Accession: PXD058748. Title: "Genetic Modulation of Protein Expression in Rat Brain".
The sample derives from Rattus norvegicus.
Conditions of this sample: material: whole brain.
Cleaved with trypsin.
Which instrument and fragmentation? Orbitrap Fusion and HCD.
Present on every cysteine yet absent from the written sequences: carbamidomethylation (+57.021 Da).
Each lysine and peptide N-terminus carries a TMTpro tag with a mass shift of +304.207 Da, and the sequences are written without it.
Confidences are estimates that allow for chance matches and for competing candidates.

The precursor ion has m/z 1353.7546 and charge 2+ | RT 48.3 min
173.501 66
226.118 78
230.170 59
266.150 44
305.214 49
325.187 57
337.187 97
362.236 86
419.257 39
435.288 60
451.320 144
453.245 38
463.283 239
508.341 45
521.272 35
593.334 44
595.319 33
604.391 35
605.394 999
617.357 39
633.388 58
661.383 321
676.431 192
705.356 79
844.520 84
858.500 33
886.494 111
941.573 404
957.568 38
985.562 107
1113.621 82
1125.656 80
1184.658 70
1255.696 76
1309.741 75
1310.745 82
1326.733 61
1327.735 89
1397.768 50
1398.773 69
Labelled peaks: 226.118 = internal PQ; 266.150 = internal PPA; 305.214 = whole tag; 325.187 = internal PQV; 337.187 = internal PPAA; 362.236 = b1; 435.288 = a2; 451.320 = y1; 453.245 = internal PQVQ; 463.283 = b2; 508.341 = y2; 521.272 = internal PSPPAA; 595.319 = internal PQVQAA; 605.394 = y3; 633.388 = a4; 661.383 = b4; 676.431 = y4; 844.520 = y6; 858.500 = a6; 886.494 = b6; 941.573 = y7; 957.568 = a7; 985.562 = b7; 1113.621 = b8; 1125.656 = y9; 1184.658 = b9; 1255.696 = b10; 1309.741 = y11; 1310.745 = y11 isotope; 1326.733 = b11; 1327.735 = b11 isotope; 1397.768 = b12; 1398.773 = b12 isotope
First choice: GTPTPQVQAAAAPSPSPPAAPGK
Match confidence: near certain, 99%
PTMs: only the fixed ones; Formula: C108[13C]14H198N28[15N]4O36; Intensity explained: 92%; Bonds covered: 17 of 22